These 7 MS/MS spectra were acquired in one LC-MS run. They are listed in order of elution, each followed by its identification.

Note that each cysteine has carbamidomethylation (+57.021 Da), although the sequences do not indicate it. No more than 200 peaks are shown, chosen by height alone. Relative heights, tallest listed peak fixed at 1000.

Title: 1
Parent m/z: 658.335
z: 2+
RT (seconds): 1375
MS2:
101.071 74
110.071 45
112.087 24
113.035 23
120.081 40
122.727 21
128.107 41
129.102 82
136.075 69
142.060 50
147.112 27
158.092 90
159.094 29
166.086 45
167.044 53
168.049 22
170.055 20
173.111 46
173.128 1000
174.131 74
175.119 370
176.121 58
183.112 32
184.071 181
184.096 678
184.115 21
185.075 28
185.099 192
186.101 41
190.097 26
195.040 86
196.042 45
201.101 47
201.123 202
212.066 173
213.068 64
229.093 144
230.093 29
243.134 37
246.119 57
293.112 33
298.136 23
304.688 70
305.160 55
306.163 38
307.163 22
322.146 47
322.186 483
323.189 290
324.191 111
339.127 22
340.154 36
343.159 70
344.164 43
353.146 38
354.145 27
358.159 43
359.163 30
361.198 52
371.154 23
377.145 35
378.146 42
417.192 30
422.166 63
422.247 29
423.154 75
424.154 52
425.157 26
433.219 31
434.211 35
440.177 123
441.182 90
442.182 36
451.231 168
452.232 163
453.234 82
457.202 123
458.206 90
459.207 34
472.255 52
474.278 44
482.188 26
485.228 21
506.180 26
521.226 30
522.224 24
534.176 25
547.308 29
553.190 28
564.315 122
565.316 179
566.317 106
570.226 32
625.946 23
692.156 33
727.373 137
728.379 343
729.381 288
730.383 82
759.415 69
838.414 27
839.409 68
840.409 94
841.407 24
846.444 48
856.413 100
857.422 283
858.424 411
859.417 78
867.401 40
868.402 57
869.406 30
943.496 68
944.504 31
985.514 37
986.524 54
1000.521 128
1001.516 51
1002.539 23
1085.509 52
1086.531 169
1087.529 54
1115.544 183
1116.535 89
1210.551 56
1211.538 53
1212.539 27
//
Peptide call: TVDGPSGK[+100.0160]LWR
Reliability: 0.99
Could also be: -
PTMs: succinylation on K8
Theoretical neutral mass: 1314.6568 Da
Ion assignments: [(112.087, "immonium R-NH3"), (158.092, "y1-NH3"), (159.094, "y1-NH3 13C"), (173.128, "a2"), (174.131, "a2 13C"), (175.119, "y1"), (176.121, "y1 13C"), (183.112, "b2-H2O"), (201.123, "b2"), (298.136, "b3-H2O"), (361.198, "y2"), (472.255, "y7++"), (474.278, "y3"), (759.415, "y5"), (846.444, "y6"), (943.496, "y7"), (944.504, "y7 13C"), (1000.521, "y8"), (1001.516, "y8 13C"), (1115.544, "y9")]

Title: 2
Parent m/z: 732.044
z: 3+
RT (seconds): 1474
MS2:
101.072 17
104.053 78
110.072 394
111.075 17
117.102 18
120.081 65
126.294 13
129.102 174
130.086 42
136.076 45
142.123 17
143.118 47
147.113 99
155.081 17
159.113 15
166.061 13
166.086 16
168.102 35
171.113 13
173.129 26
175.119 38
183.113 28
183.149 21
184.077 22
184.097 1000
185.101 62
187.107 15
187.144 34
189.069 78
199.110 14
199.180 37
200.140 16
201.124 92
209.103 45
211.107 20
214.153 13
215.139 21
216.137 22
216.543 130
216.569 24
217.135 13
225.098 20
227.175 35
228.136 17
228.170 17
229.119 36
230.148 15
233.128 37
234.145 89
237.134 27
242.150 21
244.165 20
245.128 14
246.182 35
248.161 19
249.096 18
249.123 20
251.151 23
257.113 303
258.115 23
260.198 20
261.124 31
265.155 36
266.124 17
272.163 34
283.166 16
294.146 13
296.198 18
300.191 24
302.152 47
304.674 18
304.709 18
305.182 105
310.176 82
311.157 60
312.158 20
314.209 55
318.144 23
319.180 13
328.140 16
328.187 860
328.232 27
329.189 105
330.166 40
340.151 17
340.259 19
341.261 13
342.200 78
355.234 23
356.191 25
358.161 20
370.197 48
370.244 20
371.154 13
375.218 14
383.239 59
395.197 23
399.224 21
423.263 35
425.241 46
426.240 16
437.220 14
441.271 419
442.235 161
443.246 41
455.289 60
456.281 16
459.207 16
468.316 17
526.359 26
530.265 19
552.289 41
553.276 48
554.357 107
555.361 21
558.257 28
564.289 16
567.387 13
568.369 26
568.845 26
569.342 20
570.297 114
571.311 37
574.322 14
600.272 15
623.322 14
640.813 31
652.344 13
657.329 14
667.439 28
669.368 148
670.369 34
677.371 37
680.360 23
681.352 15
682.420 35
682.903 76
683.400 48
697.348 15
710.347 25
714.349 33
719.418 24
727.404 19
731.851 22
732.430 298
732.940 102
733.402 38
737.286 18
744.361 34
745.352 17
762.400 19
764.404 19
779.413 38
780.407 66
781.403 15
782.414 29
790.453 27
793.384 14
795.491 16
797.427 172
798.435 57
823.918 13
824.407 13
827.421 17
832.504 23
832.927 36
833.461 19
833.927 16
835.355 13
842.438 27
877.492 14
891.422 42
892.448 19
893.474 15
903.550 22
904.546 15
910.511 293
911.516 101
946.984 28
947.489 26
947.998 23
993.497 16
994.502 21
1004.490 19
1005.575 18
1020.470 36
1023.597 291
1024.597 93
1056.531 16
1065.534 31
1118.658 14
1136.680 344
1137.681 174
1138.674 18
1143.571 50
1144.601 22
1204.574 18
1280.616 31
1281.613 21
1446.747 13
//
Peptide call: MGIK[+100.0160]TVAIHSDVDASSVHVK
Reliability: 0.90
Could also be: -
PTMs: succinylation on K4
Theoretical neutral mass: 2193.1100 Da
Ion assignments: [(104.053, "immonium M"), (110.072, "immonium H"), (111.075, "immonium H 13C"), (129.102, "y1-H2O"), (130.086, "y1-NH3"), (147.113, "y1"), (189.069, "b2"), (228.170, "y2-H2O"), (246.182, "y2"), (302.152, "b3"), (383.239, "y3"), (530.265, "b4"), (640.813, "y12++"), (697.348, "y13++"), (727.404, "y7"), (782.414, "y15++"), (823.918, "y16-H2O++"), (824.407, "y16-NH3++"), (832.927, "y16++"), (842.438, "y8"), (946.984, "y17++"), (947.489, "y17++ 13C"), (947.998, "y17++ 13C2"), (1056.531, "y10"), (1143.571, "y11"), (1280.616, "y12"), (1281.613, "y12 13C"), (1446.747, "y14-H2O")]

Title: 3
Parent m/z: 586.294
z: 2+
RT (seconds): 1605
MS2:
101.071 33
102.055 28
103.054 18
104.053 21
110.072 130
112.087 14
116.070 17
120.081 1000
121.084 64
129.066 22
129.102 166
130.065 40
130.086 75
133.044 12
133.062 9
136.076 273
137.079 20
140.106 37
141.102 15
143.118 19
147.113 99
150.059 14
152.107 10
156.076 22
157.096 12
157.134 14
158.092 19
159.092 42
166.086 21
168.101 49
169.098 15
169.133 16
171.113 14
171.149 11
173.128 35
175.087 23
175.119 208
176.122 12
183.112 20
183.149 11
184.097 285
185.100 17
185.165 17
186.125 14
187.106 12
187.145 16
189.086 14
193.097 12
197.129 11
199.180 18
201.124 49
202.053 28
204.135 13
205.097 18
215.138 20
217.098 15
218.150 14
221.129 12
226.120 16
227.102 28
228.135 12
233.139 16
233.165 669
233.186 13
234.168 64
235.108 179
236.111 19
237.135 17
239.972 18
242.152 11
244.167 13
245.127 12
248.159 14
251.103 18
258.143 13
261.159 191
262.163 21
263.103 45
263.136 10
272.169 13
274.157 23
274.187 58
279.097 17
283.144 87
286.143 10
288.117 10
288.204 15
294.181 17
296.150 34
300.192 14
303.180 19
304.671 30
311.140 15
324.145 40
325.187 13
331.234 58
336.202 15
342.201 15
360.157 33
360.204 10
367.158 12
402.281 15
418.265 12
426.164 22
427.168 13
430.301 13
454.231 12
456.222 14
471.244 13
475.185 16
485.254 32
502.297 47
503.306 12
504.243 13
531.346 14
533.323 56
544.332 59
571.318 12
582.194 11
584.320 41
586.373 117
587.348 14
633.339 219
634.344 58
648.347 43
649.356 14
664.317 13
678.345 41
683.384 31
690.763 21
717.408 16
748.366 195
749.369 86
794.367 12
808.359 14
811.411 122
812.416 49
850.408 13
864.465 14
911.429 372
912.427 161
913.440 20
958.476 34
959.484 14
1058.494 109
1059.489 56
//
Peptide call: IFYDMK[+100.0160]VR
Reliability: 0.99
Could also be: -
PTMs: succinylation on K6
Theoretical neutral mass: 1170.5743 Da
Ion assignments: [(104.053, "immonium M"), (112.087, "immonium R-NH3"), (120.081, "immonium F"), (121.084, "immonium F 13C"), (136.076, "immonium Y"), (137.079, "immonium Y 13C"), (158.092, "y1-NH3"), (175.119, "y1"), (176.122, "y1 13C"), (233.165, "a2"), (234.168, "a2 13C"), (251.103, "int(YD-CO)"), (261.159, "b2"), (262.163, "b2 13C"), (274.187, "y2"), (279.097, "int(YD)"), (283.144, "int(FY-CO)"), (311.140, "int(FY)"), (360.157, "int(MK[+100.0160])"), (426.164, "int(FYD)"), (427.168, "int(FYD) 13C"), (456.222, "y6++"), (475.185, "int(DMK[+100.0160])"), (502.297, "y3"), (633.339, "y4"), (634.344, "y4 13C"), (748.366, "y5"), (749.369, "y5 13C"), (911.429, "y6"), (912.427, "y6 13C"), (1058.494, "y7"), (1059.489, "y7 13C")]

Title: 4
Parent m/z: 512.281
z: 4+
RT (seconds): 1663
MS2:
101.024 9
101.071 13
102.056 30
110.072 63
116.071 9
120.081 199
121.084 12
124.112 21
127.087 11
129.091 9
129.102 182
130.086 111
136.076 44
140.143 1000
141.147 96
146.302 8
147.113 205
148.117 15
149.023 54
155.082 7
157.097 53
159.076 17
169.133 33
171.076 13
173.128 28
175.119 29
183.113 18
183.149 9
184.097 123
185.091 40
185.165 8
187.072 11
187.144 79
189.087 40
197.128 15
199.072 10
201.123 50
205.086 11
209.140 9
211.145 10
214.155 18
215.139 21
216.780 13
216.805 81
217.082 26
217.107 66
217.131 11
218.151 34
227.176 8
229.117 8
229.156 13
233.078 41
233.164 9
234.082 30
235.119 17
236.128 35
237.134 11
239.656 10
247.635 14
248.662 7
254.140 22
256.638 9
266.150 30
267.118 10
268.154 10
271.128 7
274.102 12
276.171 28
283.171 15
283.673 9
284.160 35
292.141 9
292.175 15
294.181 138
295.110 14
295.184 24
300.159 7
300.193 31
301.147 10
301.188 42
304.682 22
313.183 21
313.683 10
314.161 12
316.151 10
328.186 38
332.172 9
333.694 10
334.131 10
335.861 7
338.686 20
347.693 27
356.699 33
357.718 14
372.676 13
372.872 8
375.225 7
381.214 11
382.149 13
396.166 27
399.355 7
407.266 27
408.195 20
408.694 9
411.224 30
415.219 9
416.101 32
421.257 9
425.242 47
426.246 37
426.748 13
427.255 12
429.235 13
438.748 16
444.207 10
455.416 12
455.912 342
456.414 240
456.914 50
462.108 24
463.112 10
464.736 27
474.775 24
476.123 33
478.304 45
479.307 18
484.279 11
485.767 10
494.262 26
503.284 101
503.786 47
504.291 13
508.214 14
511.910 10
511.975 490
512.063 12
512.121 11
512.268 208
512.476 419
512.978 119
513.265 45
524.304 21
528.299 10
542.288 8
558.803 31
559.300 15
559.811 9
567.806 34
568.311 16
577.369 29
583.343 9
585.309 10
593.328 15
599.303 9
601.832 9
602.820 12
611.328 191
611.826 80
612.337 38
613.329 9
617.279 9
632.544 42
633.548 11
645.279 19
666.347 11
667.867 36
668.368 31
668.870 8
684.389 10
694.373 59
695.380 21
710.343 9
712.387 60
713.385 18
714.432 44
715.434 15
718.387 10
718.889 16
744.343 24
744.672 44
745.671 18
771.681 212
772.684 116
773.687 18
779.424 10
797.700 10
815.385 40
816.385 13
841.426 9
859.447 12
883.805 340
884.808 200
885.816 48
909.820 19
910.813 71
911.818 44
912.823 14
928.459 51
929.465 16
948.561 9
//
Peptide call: SPVK[+100.0160]VTLSEGPHHVALFK
Reliability: 0.99
Could also be: -
PTMs: succinylation on K4
Theoretical neutral mass: 2045.0946 Da
Ion assignments: [(102.056, "immonium E"), (110.072, "immonium H"), (120.081, "immonium F"), (121.084, "immonium F 13C"), (129.102, "y1-H2O"), (130.086, "y1-NH3"), (147.113, "y1"), (148.117, "y1 13C"), (157.097, "a2"), (185.091, "b2"), (239.656, "y4++"), (247.635, "b4-H2O++"), (256.638, "b4++"), (266.150, "b3-H2O"), (274.102, "int(SEG)"), (276.171, "y2-H2O"), (284.160, "b3"), (292.141, "int(GPH)"), (294.181, "y2"), (295.184, "y2 13C"), (335.861, "y9+++"), (347.693, "b6-H2O++"), (356.699, "b6++"), (357.718, "y6++"), (407.266, "y3"), (411.224, "int(K[+100.0160]VT-H2O)"), (421.257, "int(HVAL)"), (425.242, "int(PVK[+100.0160])"), (427.255, "int(VK[+100.0160]V)"), (429.235, "int(K[+100.0160]VT)"), (474.775, "y8++"), (478.304, "y4"), (479.307, "y4 13C"), (494.262, "b4-H2O"), (503.284, "y9++"), (503.786, "y9++ 13C"), (504.291, "y9++ 13C2"), (524.304, "int(PVK[+100.0160]V)"), (528.299, "int(VK[+100.0160]VT)"), (558.803, "y10-H2O++"), (559.300, "y10-H2O++ 13C"), (567.806, "y10++"), (568.311, "y10++ 13C"), (577.369, "y5"), (593.328, "b5-H2O"), (667.867, "y12++"), (668.368, "y12++ 13C"), (668.870, "y12++ 13C2"), (684.389, "a6"), (694.373, "b6-H2O"), (695.380, "b6-H2O 13C"), (712.387, "b6"), (713.385, "b6 13C"), (714.432, "y6"), (715.434, "y6 13C"), (718.387, "y13++"), (718.889, "y13++ 13C")]

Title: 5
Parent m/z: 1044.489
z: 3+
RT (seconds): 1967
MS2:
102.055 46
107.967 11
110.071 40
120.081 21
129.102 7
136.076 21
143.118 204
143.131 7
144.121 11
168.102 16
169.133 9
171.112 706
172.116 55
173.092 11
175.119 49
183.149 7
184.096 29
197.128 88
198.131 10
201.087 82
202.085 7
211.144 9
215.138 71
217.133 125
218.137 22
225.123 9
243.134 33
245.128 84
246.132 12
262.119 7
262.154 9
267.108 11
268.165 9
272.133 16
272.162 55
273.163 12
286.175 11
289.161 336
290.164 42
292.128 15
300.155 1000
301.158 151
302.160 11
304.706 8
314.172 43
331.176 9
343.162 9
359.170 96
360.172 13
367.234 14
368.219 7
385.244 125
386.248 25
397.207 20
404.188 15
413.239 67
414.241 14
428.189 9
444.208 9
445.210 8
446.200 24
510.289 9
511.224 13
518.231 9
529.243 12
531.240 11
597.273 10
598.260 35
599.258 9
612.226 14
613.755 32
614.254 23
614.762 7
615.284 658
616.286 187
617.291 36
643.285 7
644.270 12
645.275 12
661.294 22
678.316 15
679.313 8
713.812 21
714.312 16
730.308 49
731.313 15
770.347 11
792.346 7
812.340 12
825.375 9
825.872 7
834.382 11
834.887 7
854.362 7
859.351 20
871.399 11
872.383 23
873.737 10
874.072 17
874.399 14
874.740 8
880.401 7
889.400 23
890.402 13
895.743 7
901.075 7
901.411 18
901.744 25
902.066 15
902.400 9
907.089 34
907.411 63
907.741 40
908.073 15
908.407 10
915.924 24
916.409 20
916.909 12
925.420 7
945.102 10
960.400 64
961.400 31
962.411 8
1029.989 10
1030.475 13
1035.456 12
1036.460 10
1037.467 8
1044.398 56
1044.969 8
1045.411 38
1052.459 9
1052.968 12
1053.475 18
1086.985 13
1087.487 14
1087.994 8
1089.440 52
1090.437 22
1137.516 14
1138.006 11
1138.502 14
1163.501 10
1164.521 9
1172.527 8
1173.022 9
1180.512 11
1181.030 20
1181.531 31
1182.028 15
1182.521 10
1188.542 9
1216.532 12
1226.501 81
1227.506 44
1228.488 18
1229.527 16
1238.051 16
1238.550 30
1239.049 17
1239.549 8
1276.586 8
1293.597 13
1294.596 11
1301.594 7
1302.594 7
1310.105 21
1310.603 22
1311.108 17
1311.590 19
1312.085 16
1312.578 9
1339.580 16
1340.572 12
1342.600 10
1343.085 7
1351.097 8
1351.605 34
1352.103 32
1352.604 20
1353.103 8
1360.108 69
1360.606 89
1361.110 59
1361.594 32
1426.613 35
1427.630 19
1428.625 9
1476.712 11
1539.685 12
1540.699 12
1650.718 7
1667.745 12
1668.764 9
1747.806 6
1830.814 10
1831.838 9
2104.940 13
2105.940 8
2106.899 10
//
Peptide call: VAEIPFNSTNK[+100.0160]YQLSIHETEDPNDNR
Reliability: 0.99
Could also be: -
PTMs: succinylation on K11
Theoretical neutral mass: 3130.4480 Da
Ion assignments: [(102.055, "immonium E"), (110.071, "immonium H"), (120.081, "immonium F"), (136.076, "immonium Y"), (143.118, "a2"), (144.121, "a2 13C"), (171.112, "b2"), (172.116, "b2 13C"), (173.092, "int(AE-CO)"), (175.119, "y1"), (183.149, "int(IP-CO)"), (201.087, "int(AE)"), (211.144, "int(IP)"), (215.138, "int(EI-CO)"), (217.133, "int(PF-CO)"), (218.137, "int(PF-CO) 13C"), (225.123, "int(EI-H2O)"), (243.134, "int(EI)"), (245.128, "int(PF)"), (246.132, "int(PF) 13C"), (262.119, "int(FN)"), (267.108, "int(HE)"), (272.133, "y2-NH3"), (272.162, "a3"), (273.163, "a3 13C"), (289.161, "y2"), (290.164, "y2 13C"), (292.128, "int(YQ)"), (300.155, "b3"), (301.158, "b3 13C"), (302.160, "b3 13C2"), (314.172, "int(AEI)"), (343.162, "int(NK[+100.0160])"), (359.170, "int(PFN)"), (360.172, "int(PFN) 13C"), (385.244, "a4"), (386.248, "a4 13C"), (404.188, "y3"), (413.239, "b4"), (414.241, "b4 13C"), (444.208, "int(TNK[+100.0160])"), (446.200, "int(PFNS)"), (510.289, "b5"), (518.231, "y4"), (531.240, "int(STNK[+100.0160])"), (597.273, "y5-H2O"), (598.260, "y5-NH3"), (599.258, "y5-NH3 13C"), (613.755, "y10++"), (614.254, "y10++ 13C"), (615.284, "y5"), (616.286, "y5 13C"), (617.291, "y5 13C2"), (661.294, "y11-H2O++"), (713.812, "y12++"), (714.312, "y12++ 13C"), (730.308, "y6"), (731.313, "y6 13C"), (770.347, "y13++"), (825.375, "y14-H2O++"), (825.872, "y14-H2O++ 13C"), (834.382, "y14++"), (834.887, "y14++ 13C"), (859.351, "y7"), (915.924, "y15++"), (960.400, "y8"), (961.400, "y8 13C"), (962.411, "y8 13C2"), (1086.985, "y17++"), (1087.487, "y17++ 13C"), (1087.994, "y17++ 13C2"), (1089.440, "y9"), (1090.437, "y9 13C"), (1137.516, "y18++"), (1172.527, "y19-NH3++"), (1173.022, "y19-NH3++ 13C"), (1181.030, "y19++"), (1181.531, "y19++ 13C"), (1182.028, "y19++ 13C2"), (1182.521, "y19++ 13C3"), (1226.501, "y10"), (1227.506, "y10 13C"), (1229.527, "y20-NH3++"), (1238.051, "y20++"), (1238.550, "y20++ 13C"), (1239.049, "y20++ 13C2"), (1239.549, "y20++ 13C3"), (1311.590, "y21++"), (1312.085, "y21++ 13C"), (1312.578, "y21++ 13C2"), (1339.580, "y11"), (1340.572, "y11 13C"), (1351.097, "y22-H2O++"), (1351.605, "y22-NH3++"), (1352.103, "y22-NH3++ 13C"), (1352.604, "y22-NH3++ 13C2"), (1353.103, "y22-NH3++ 13C3"), (1360.108, "y22++"), (1360.606, "y22++ 13C"), (1361.110, "y22++ 13C2"), (1426.613, "y12"), (1539.685, "y13"), (1540.699, "y13 13C"), (1650.718, "y14-NH3"), (1667.745, "y14"), (1830.814, "y15")]

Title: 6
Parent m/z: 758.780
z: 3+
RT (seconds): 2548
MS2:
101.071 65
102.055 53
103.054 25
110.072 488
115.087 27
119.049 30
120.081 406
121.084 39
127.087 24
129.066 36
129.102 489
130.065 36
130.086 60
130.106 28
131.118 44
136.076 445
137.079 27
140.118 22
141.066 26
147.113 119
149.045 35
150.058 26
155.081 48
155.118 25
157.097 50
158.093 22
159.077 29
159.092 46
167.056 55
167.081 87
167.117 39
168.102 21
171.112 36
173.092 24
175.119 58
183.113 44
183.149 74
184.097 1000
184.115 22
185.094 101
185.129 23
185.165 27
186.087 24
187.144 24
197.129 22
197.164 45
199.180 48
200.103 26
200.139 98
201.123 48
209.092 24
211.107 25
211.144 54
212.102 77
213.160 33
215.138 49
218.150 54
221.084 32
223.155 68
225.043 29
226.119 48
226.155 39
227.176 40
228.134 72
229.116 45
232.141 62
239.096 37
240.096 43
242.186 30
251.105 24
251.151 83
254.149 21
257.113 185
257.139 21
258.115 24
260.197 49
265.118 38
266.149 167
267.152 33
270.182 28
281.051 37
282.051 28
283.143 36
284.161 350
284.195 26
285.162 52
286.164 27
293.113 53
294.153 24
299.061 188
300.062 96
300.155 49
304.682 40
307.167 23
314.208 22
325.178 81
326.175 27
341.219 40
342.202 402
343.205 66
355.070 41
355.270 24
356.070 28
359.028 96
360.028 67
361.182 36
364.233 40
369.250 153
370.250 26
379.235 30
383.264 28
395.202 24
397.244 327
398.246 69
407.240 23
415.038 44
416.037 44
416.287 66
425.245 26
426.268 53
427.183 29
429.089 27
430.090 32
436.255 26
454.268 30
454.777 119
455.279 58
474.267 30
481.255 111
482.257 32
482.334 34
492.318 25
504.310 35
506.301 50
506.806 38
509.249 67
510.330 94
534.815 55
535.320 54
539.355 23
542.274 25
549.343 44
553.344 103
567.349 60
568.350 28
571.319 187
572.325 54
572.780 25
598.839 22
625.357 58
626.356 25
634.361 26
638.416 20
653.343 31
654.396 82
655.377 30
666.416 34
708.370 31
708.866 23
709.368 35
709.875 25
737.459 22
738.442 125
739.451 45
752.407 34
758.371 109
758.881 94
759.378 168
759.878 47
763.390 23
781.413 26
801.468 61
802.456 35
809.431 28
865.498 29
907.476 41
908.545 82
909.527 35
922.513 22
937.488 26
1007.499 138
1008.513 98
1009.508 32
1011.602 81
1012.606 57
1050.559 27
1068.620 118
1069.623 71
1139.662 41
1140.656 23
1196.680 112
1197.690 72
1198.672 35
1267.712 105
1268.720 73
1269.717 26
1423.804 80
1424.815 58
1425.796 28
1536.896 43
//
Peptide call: LK[+100.0160]PSVIIGVAGAGPLFTHGVIK
Reliability: 0.99
Could also be: -
PTMs: succinylation on K2
Theoretical neutral mass: 2273.3147 Da
Ion assignments: [(110.072, "immonium H"), (120.081, "immonium F"), (121.084, "immonium F 13C"), (129.102, "y1-H2O"), (130.086, "y1-NH3"), (130.106, "y1-H2O 13C"), (147.113, "y1"), (186.087, "int(GAG)"), (200.103, "int(AGA)"), (226.119, "int(AGP)"), (228.134, "int(GVA)"), (242.186, "y2-H2O"), (260.197, "y2"), (266.149, "int(PSV-H2O)"), (267.152, "int(PSV-H2O) 13C"), (270.182, "int(IGV)"), (284.161, "int(PSV)"), (284.195, "int(IIG)"), (285.162, "int(PSV) 13C"), (314.208, "a2"), (325.178, "b2-NH3"), (341.219, "int(IGVA)"), (342.202, "b2"), (343.205, "b2 13C"), (383.264, "int(VIIG)"), (395.202, "int(THGV)"), (397.244, "int(PSVI)"), (398.246, "int(PSVI) 13C"), (407.240, "int(HGVI)"), (416.287, "y4"), (426.268, "b7++"), (454.777, "b8++"), (455.279, "b8++ 13C"), (504.310, "b9++"), (506.301, "y9++"), (506.806, "y9++ 13C"), (510.330, "int(PSVII)"), (534.815, "y10++"), (535.320, "y10++ 13C"), (553.344, "y5"), (567.349, "int(PSVIIG)"), (568.350, "int(PSVIIG) 13C"), (598.839, "y12++"), (625.357, "b5"), (626.356, "b5 13C"), (634.361, "y13++"), (653.343, "int(PLFTHG)"), (654.396, "y6"), (738.442, "b6"), (739.451, "b6 13C"), (801.468, "y7"), (802.456, "b16-NH3++"), (908.545, "b8"), (909.527, "y19-H2O++"), (1011.602, "y9"), (1012.606, "y9 13C"), (1068.620, "y10"), (1069.623, "y10 13C"), (1139.662, "y11"), (1140.656, "y11 13C"), (1196.680, "y12"), (1197.690, "y12 13C"), (1267.712, "y13"), (1268.720, "y13 13C"), (1269.717, "y13 13C2"), (1423.804, "y15"), (1424.815, "y15 13C"), (1536.896, "y16")]

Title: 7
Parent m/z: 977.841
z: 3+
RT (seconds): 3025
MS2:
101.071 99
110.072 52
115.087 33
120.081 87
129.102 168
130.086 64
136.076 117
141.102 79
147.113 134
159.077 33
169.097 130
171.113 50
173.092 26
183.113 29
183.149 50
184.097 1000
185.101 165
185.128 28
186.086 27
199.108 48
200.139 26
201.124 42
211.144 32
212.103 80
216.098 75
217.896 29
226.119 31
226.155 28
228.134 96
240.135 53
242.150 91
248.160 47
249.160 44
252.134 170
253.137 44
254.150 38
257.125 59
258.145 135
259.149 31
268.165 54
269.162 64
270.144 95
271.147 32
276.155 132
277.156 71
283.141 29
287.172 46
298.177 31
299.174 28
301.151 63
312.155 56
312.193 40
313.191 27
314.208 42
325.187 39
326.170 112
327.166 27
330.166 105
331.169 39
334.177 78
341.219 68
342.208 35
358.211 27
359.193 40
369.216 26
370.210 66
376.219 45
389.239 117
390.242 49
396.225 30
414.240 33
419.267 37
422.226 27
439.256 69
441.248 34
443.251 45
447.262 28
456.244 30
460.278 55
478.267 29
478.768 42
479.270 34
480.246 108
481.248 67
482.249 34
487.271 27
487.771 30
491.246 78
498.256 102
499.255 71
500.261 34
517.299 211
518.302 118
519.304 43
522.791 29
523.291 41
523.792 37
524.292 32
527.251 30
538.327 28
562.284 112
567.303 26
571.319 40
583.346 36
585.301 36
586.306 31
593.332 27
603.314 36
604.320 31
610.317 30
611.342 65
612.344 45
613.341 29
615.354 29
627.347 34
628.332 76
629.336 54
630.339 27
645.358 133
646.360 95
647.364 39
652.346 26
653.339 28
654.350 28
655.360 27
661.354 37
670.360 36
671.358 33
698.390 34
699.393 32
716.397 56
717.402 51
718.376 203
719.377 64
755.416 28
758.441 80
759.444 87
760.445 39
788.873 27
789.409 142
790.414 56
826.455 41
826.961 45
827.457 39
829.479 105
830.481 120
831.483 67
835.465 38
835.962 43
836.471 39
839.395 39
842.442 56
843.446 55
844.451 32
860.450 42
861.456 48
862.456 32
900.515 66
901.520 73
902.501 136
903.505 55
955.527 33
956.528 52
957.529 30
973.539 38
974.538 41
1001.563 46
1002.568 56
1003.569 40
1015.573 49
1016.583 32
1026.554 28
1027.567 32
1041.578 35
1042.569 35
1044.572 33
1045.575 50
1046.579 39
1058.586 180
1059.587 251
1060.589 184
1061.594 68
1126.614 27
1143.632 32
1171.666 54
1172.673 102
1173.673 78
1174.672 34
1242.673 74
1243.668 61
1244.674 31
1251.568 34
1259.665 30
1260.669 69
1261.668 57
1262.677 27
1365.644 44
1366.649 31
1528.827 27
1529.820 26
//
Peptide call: YLGLYNDPNSNPK[+100.0160]IVQLLAGVADQTK
Reliability: 0.99
Could also be: -
PTMs: succinylation on K13
Theoretical neutral mass: 2930.5026 Da
Ion assignments: [(101.071, "immonium Q"), (129.102, "y1-H2O"), (130.086, "y1-NH3"), (136.076, "immonium Y"), (147.113, "y1"), (248.160, "y2"), (249.160, "a2"), (334.177, "b3"), (358.211, "y3-H2O"), (359.193, "y3-NH3"), (376.219, "y3"), (419.267, "a4"), (447.262, "b4"), (491.246, "y4"), (562.284, "y5"), (661.354, "y6"), (718.376, "y7"), (719.377, "y7 13C"), (788.873, "b13++"), (789.409, "y8"), (790.414, "y8 13C"), (839.395, "b7"), (902.501, "y9"), (903.505, "y9 13C"), (1015.573, "y10"), (1016.583, "y10 13C"), (1126.614, "y11-NH3"), (1143.632, "y11"), (1251.568, "b11")]

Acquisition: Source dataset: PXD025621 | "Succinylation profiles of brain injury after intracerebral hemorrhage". Biological source: Mus musculus. Recorded for this sample: strain: C57BL/6; material: brain tissue; treatment: sham (saline injection); time: 3 days after surgery; extract: succinyllysine-enriched peptides. Protease: trypsin. Fragmentation by HCD; spectra measured on Q Exactive HF.